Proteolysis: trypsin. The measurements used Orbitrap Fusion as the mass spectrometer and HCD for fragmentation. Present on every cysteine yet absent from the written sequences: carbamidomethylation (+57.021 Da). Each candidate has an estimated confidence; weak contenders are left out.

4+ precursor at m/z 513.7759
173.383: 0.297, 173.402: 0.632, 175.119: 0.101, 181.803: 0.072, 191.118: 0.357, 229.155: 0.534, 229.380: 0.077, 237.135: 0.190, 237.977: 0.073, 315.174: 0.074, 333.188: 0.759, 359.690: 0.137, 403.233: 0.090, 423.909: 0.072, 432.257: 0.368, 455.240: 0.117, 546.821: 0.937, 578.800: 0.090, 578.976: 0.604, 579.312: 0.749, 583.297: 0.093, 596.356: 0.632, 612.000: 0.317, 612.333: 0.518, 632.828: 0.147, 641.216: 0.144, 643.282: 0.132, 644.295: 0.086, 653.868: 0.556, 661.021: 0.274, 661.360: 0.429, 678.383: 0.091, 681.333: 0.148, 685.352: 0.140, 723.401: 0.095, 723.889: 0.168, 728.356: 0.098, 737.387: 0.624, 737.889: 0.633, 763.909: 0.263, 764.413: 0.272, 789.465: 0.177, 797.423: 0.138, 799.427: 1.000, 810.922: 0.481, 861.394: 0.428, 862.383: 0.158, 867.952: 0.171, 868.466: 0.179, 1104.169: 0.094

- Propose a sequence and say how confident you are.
  AFVHAGYN[Deamidated]VFRPIFVGTR
Assignment confidence: very strong
Close rivals: none in contention

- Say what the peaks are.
  799.43: y14 2+
546.82: y9 2+
333.19: y3
579.31: y15 3+ isotope
737.89: b13 2+ isotope
596.36: y10 2+
737.39: b13 2+
578.98: y15 3+
653.87: y11 2+
612.33: y16 3+ isotope
810.92: b14 2+
661.36: y17 3+ isotope
861.39: b8
432.26: y4
191.12: a2
612.00: y16 3+
661.02: y17 3+
764.41: y13 2+ isotope
763.91: y13 2+
237.14: int(VH)
789.47: y7
867.95: y15 2+
455.24: b4
175.12: y1
728.36: b7-H2O
583.30: b6
315.17: y3-H2O

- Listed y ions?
  y1, y3, y4, y7, y9, y10, y11, y13, y14, y15, y16 and y17.

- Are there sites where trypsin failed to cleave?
  None.

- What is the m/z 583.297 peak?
  The peak at m/z 583.297 is b6: the first 6 residues (AFVHAG), charge 1+.

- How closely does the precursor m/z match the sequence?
  Theoretical m/z 513.7758; mass error +0.2 ppm.